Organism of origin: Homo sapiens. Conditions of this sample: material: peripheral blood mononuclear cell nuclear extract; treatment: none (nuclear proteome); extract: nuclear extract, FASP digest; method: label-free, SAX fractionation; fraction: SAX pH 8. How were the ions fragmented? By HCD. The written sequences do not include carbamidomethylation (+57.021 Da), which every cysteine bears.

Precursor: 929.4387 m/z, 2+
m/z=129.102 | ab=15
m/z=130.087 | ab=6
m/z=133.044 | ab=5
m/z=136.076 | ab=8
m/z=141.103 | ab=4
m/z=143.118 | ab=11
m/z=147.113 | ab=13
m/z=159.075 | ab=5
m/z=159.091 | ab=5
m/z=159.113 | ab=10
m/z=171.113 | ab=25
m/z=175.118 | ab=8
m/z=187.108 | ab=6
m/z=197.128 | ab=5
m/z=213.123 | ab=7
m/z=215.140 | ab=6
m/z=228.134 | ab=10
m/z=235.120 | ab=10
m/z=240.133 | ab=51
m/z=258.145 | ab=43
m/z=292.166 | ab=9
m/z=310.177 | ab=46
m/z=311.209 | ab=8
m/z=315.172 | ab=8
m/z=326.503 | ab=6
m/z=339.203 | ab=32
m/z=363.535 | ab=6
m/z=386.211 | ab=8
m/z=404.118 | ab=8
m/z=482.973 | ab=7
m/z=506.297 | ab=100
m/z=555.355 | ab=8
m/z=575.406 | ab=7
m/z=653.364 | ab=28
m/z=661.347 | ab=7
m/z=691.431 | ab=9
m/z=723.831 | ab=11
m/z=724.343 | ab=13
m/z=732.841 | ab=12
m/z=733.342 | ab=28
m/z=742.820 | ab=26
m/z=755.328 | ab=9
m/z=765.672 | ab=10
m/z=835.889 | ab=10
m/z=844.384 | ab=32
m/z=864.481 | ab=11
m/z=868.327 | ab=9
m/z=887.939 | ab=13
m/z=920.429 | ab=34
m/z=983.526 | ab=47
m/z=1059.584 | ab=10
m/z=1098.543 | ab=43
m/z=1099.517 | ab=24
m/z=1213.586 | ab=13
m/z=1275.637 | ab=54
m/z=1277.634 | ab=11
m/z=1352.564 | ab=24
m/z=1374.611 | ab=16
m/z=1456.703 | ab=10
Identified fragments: y1 = 147.11; y2 = 310.18; y4 = 506.30; y5 = 653.36; y8 = 983.53; y9 = 1098.54; y10 = 1213.59; y14++ = 844.38; b2 = 171.11; b3 = 258.15; b12 = 1352.56; y1-H2O = 129.10; y1-NH3 = 130.09; y2-H2O = 292.17; y12-NH3++ = 742.82; b3-H2O = 240.13; b4-H2O = 339.20; a2 = 143.12; prec-H2O++ = 920.43; internal AS = 159.08; internal SV-CO = 159.11; internal SV = 187.11; internal PV = 197.13; internal VQ = 228.13; imm(C(cam)) = 133.04; imm(Y) = 136.08
Best match: VASVQCDN[+0.9840]SDKFPVYK
Certainty: 99%
Precursor error: +0.7 ppm
Explained intensity: 64%
From protein: Platelet glycoprotein Ib alpha chain (GP1BA, P07359)
Neutral mass: 1856.863 Da
Order not shown by the fragments: V1-A2, V4-C6, S9-K11, P13-V14